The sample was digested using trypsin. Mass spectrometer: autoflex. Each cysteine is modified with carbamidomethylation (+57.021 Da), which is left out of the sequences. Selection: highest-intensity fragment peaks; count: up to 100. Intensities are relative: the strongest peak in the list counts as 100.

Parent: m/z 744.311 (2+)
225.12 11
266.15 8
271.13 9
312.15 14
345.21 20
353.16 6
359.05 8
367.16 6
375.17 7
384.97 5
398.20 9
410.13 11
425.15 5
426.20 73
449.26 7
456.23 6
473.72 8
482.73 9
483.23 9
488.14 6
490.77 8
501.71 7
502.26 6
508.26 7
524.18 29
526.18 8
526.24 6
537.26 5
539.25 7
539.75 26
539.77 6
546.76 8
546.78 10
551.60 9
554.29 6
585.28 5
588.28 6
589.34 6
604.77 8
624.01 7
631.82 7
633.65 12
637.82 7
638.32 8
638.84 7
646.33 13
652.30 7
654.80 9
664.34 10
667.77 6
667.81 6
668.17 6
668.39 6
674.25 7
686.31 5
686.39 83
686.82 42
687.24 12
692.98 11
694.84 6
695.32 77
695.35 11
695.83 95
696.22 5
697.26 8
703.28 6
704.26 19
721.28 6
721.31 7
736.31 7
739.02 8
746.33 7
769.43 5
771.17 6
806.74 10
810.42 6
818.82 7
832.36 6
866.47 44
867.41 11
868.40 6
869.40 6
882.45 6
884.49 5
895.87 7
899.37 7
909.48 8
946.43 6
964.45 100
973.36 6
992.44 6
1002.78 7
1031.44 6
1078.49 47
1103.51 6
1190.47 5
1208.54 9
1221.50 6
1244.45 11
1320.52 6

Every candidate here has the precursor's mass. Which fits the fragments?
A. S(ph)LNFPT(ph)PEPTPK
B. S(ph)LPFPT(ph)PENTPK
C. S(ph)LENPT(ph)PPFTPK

It's C: S(ph)LENPT(ph)PPFTPK.

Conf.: 0.99
What each peak is:
y8 964.45
p-H3PO4++ iso1 695.83
y6 686.39
p-H3PO4++ 695.32
b4-H3PO4 426.20
y9 1078.49
y8-H3PO4 866.47
b4 524.18
y9++ 539.75
y3 345.21
b6-H3PO4 704.26
b3-H3PO4 312.15
b10 1244.45
b3 410.13
y7 867.41
y8++ 482.73
y8-H2O++ 473.72
y9-H3PO4++ 490.77
y11-NH3++ 652.30
y8-H2O 946.43
y5 589.34
y6-H2O 668.39
y7-H3PO4 769.43